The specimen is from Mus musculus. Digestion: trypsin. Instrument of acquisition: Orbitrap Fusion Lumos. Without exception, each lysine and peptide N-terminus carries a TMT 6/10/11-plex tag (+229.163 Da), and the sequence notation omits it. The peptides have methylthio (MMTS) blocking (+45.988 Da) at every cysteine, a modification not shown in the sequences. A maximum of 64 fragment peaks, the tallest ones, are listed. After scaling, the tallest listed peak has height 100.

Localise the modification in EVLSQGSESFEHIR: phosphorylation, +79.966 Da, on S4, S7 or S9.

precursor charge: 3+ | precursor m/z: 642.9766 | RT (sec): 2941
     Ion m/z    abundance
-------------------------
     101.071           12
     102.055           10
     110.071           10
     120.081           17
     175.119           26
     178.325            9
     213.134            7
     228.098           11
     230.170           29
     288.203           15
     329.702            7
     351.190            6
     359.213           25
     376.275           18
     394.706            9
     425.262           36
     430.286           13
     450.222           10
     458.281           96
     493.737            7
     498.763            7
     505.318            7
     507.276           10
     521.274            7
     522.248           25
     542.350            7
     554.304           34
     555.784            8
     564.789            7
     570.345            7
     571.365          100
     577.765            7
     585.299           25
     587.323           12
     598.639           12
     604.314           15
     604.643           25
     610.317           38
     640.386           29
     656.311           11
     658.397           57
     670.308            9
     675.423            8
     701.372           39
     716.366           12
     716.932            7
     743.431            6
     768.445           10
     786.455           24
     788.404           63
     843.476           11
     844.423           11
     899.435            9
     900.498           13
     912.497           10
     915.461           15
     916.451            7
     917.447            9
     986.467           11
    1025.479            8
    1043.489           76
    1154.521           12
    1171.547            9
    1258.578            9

S7 bears the modification, and the peptide is EVLSQGS[+79.9663]ESFEHIR. For y6^2 at 394.706, y6 at 788.404 and y7 at 917.447, S7 gives a match and placement on S9 gives none. It is S7, and not S4, that fits b4 at 658.397, b5 at 786.455 and b6 at 843.476.

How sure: 0.99
Peak identities: y1 = 175.119 | y2 = 288.203 | y3 = 425.262 | y3^2 = 213.134 | y4 = 554.304 | y5 = 701.372 | y5^2 = 351.190 | y6 = 788.404 | y6^2 = 394.706 | y7 = 917.447 | b1 = 359.213 | b2 = 458.281 | b3 = 571.365 | b4 = 658.397 | b5 = 786.455 | b6 = 843.476 | y7-H2O = 899.435 | y7-H2O^2 = 450.222 | y8-H3PO4 = 986.467 | y8-H3PO4^2 = 493.737 | y9-H3PO4 = 1043.489 | y9-H3PO4^2 = 522.248 | y10-H3PO4 = 1171.547 | y11-H3PO4 = 1258.578 | b4-H2O = 640.386 | b5-H2O = 768.445 | b7-H3PO4 = 912.497 | a2 = 430.286 | precursor-H3PO4^3 = 610.317 | Imm-Q = 101.071 | Imm-E = 102.055 | Imm-H = 110.071 | Imm-F = 120.081 | whole tag = 230.170